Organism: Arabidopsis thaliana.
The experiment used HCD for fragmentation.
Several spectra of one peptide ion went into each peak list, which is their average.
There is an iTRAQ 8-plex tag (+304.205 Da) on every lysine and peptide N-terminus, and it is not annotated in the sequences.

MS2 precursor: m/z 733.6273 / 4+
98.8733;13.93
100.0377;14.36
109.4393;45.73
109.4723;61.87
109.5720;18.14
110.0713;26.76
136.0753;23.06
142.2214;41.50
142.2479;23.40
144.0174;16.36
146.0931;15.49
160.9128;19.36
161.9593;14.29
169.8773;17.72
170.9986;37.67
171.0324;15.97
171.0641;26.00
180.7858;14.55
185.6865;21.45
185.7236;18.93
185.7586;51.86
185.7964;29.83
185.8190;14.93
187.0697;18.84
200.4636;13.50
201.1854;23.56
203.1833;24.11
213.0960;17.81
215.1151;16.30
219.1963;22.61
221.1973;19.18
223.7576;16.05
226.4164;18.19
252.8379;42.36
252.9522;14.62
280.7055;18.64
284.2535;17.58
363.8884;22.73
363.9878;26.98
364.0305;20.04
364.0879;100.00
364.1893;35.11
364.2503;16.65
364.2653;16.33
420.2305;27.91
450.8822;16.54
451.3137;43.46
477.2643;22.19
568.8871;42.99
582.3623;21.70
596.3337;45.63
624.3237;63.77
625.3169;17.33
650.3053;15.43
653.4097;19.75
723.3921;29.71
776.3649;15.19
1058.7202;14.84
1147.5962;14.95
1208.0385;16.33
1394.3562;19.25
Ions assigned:
* 451.3137 = y1+ +K
* 582.3623 = y2+ +M
* 653.4097 = y3+ +A
* 420.2305 = b1+ +D
* 477.2643 = b2+ +G
* 624.3237 = b3+ +F
* 723.3921 = b4+ +V
* 596.3337 = a3+
* 110.0713 = imm H
* 625.3169 = b3+ iso1
Peptide candidates:
* DGFVM[Oxidation]GEGAGVLVMESLEHAMK (50%)
* DGFVMGEGAGVLVM[Oxidation]ESLEHAMK (35%)
Organism: Arabidopsis thaliana